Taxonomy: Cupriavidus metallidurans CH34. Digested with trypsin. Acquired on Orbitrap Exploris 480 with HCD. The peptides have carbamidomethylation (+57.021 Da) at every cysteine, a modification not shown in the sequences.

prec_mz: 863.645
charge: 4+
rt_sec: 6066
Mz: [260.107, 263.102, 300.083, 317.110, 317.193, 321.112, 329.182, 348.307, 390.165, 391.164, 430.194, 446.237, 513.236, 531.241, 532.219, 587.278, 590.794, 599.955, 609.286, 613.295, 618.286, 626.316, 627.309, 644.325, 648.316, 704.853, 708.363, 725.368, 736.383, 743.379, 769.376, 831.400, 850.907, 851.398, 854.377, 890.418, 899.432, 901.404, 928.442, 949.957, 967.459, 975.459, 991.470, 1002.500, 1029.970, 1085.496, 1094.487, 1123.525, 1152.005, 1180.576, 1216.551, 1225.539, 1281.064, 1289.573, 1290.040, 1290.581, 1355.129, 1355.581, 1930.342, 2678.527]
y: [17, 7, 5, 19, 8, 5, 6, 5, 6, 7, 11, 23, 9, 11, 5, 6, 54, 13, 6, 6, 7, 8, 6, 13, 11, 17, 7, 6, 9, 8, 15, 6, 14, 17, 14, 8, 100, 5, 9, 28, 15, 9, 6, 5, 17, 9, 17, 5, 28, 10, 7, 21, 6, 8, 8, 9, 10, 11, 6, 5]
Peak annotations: 317.19 is y3+; 446.24 is y4+; 967.46 is y9+; 1180.58 is y11+; 590.79 is y11++; 648.32 is y12++; 704.85 is y13++; 769.38 is y14++; 850.91 is y15++; 899.43 is y16++; 599.96 is y16+++; 949.96 is y17++; 1029.97 is y18++; 1094.49 is y19++; 1152.01 is y20++; 1225.54 is y21++; 1289.57 is y22++; 329.18 is b3+; 531.24 is b5+; 644.33 is b6+; 1002.50 is b9+; 890.42 is y16-H2O++; 1085.50 is y19-H2O++; 1216.55 is y21-H2O++; 1281.06 is y22-NH3++; 513.24 is b5-H2O+; 626.32 is b6-H2O+; 627.31 is b6-NH3+; 260.11 is int MQ; 263.10 is int FD; 317.11 is int NSD; 390.17 is int PYE; 391.16 is int QFD; 430.19 is int LNSD
Best match: TLNSDIVMQFDECTPYEIDGRPATHDEAAR
Estimated confidence: high
Elemental formula: C145H223N41O53S2
Calculated mass: 3450.5456 Da
Intensity explained: 74%
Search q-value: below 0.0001
Protein's organism: Cupriavidus metallidurans
Neutral mass: 3450.551 Da